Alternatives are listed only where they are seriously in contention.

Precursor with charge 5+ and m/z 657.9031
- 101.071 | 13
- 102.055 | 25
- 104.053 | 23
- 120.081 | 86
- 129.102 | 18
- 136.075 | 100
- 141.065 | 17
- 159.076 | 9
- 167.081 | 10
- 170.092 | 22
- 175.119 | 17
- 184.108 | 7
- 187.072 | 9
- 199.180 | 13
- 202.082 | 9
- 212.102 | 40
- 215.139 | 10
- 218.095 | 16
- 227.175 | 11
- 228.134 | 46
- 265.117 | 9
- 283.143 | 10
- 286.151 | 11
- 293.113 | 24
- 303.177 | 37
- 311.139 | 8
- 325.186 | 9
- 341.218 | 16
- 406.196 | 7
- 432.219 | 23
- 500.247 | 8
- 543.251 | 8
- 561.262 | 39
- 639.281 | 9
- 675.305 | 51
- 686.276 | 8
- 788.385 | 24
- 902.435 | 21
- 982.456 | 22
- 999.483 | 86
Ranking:
1) ADN(deam)NFNKEQQNAFYEILNMPNLNEEQR selected as M+1 (confidence 25%)
2) ADNNFNKEQQNAFYEILN(deam)MPNLNEEQR selected as M+1 (confidence 15%)
Measured neutral mass: 3284.479 Da (M+1 peak)
Explained peaks, assuming the first:
- 101.071: Imm-Q
- 102.055: Imm-E
- 104.053: Imm-M
- 120.081: Imm-F
- 136.075: Imm-Y
- 159.076: a2
- 175.119: y1
- 184.108: internal PN-CO
- 187.072: b2
- 199.180: internal IL-CO
- 212.102: internal PN
- 227.175: internal IL
- 228.134: internal LN
- 265.117: internal YE-CO
- 283.143: internal FY-CO
- 286.151: y2-NH3
- 293.113: internal YE
- 303.177: y2
- 311.139: internal FY
- 325.186: internal PNL
- 341.218: internal ILN
- 406.196: internal YEI
- 432.219: y3
- 500.247: y8 2+
- 543.251: y4-H2O
- 561.262: y4
- 675.305: y5
- 788.385: y6
- 902.435: y7
- 982.456: y8-NH3
- 999.483: y8

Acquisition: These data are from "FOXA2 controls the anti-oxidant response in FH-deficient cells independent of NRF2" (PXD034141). The sample was sourced from Mus musculus. The sample: strain: Fh1fl/fl cell line; material: cells; genotype: wild type (Fh1 floxed); time: 48 hours culture; extract: RIME immunoprecipitation, on-bead tryptic digest. The proteins underwent trypsin digestion. Instrument: Q Exactive HF, HCD.